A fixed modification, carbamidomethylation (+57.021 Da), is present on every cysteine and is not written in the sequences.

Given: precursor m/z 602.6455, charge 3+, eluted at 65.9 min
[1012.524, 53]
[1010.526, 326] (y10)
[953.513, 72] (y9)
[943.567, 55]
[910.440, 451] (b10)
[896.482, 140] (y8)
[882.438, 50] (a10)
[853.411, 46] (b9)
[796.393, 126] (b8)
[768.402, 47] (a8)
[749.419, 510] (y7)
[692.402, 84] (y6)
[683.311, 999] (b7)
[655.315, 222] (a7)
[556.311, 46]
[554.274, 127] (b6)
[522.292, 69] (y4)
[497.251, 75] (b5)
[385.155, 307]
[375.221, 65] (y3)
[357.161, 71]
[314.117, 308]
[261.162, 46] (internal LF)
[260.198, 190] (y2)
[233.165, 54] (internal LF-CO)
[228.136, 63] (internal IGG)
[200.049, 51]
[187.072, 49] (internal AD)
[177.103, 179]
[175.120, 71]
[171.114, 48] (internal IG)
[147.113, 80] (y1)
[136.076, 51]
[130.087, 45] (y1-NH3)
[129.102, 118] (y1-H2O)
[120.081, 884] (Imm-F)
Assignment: RPGADGEIGGFGGLFDLK (prob. 99%)
Elemental formula: C81H124N22O25
Theoretical neutral mass: 1804.9108 Da
From protein: Phosphoribosylformylglycinamidine cyclo-ligase (purM, Q57E30)
Observed mass: 1804.915 Da
Order not fixed by the main ion series: R1-D5, G13-L14

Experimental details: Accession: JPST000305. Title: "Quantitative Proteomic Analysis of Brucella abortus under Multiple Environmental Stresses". Sample source (organism): Brucella abortus. Recorded for this sample: strain: 104-M; material: cells. Enzyme: trypsin. Instrument: Q Exactive.